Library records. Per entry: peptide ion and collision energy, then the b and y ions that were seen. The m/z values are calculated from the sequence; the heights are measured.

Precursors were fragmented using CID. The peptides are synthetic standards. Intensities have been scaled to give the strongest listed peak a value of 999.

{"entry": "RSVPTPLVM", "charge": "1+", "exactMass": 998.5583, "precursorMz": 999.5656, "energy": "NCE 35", "msms": [[343.209, 70, "b3"], [440.262, 20, "b4"], [459.264, 230, "y4"], [541.309, 130, "b5"], [560.311, 30, "y5"], [638.362, 20, "b6"], [657.364, 160, "y6"], [751.446, 250, "b7"], [756.432, 150, "y7"], [843.464, 30, "y8"], [850.515, 999, "b8"]]}

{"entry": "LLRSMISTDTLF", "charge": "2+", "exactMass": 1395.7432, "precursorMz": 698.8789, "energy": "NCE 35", "msms": [[227.175, 10, "b2"], [279.170, 70, "y2"], [380.218, 20, "y3"], [383.277, 70, "b3"], [451.760, 20, "b8++"], [470.309, 50, "b4"], [495.245, 30, "y4"], [509.273, 60, "b9++"], [559.797, 589, "b10++"], [585.795, 30, "y10++"], [596.293, 50, "y5"], [601.349, 150, "b5"], [616.339, 999, "b11++"], [642.337, 30, "y11++"], [683.325, 180, "y6"], [714.433, 290, "b6"], [796.409, 50, "y7"], [801.465, 80, "b7"], [902.513, 90, "b8"], [927.449, 50, "y8"], [1014.481, 40, "y9"], [1017.540, 80, "b9"], [1118.587, 300, "b10"], [1170.582, 30, "y10"], [1231.672, 60, "b11"]]}

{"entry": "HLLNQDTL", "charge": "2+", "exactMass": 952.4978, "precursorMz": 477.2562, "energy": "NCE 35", "msms": [[233.150, 110, "y2"], [251.150, 30, "b2"], [348.177, 50, "y3"], [361.185, 30, "b6++"], [364.234, 80, "b3"], [411.709, 999, "b7++"], [590.278, 50, "y5"], [606.336, 100, "b5"], [721.363, 190, "b6"], [822.410, 480, "b7"]]}

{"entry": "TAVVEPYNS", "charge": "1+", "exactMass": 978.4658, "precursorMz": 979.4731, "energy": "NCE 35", "msms": [[383.156, 10, "y3"], [480.209, 999, "y4"], [500.271, 50, "b5"], [597.324, 20, "b6"], [609.251, 190, "y5"], [708.320, 150, "y6"], [760.388, 130, "b7"], [807.388, 80, "y7"], [874.430, 290, "b8"]]}

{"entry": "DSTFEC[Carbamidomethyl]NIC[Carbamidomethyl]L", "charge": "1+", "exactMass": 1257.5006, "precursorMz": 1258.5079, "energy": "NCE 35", "msms": [[580.225, 10, "b5"], [679.290, 70, "y5"], [740.256, 30, "b6"], [808.333, 50, "y6"], [854.299, 70, "b7"], [955.401, 60, "y7"], [967.383, 999, "b8"], [1056.449, 30, "y8"], [1127.413, 270, "b9"], [1143.481, 100, "y9"]]}

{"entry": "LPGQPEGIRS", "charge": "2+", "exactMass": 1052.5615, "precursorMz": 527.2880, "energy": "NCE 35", "msms": [[211.144, 30, "b2"], [262.151, 30, "y2"], [268.166, 20, "b3"], [329.680, 60, "y6++"], [375.235, 10, "y3"], [393.709, 10, "y7++"], [396.224, 220, "b4"], [422.220, 20, "y8++"], [432.257, 80, "y4"], [470.746, 999, "y9++"], [474.767, 150, "b9++"], [493.277, 30, "b5"], [561.299, 20, "y5"], [622.320, 20, "b6"], [658.352, 919, "y6"], [679.341, 30, "b7"], [786.410, 30, "y7"], [792.425, 20, "b8"], [843.432, 200, "y8"], [940.485, 30, "y9"]]}

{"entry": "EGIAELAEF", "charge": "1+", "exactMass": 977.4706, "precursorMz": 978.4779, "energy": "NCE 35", "msms": [[371.193, 20, "b4"], [500.235, 70, "b5"], [608.293, 40, "y5"], [613.319, 180, "b6"], [679.330, 50, "y6"], [684.356, 400, "b7"], [813.399, 999, "b8"]]}